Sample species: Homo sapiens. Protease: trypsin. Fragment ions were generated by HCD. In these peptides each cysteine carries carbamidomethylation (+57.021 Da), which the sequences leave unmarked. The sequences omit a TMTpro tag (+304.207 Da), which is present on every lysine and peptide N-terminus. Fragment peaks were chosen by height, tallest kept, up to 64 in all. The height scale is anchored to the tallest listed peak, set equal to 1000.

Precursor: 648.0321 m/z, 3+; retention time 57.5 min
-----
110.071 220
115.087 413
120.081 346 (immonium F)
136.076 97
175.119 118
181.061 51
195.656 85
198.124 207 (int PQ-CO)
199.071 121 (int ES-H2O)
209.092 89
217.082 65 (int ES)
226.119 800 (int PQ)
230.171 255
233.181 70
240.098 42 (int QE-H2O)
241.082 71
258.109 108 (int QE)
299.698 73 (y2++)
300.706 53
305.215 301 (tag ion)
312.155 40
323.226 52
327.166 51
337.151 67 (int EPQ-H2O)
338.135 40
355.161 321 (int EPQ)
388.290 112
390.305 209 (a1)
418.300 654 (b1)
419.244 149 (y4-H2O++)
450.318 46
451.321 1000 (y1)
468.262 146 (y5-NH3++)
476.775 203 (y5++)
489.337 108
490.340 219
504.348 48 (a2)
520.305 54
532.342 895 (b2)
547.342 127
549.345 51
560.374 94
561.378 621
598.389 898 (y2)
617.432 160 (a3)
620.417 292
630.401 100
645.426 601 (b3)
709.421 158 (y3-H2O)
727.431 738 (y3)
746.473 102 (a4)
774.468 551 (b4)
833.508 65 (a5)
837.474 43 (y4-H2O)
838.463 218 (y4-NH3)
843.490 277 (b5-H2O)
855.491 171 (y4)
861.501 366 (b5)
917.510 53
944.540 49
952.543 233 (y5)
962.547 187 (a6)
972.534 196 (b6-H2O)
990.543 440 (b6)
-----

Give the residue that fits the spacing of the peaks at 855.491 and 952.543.
gap=97.052; residue=proline (P); residue mass=97.053

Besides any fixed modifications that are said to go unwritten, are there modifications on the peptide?
No modifications to list.

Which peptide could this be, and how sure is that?
INLESEPQEFK (confident)

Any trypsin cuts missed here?
No site was missed.

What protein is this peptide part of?
Isoform 2 of PDZ and LIM domain protein 3 (PDLIM3, Q53GG5-2), residues 103 to 113; number of other genes with the same peptide: 1.

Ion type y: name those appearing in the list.
y1, y2, y3, y4 and y5.

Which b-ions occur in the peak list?
b1, b2, b3, b4, b5 and b6.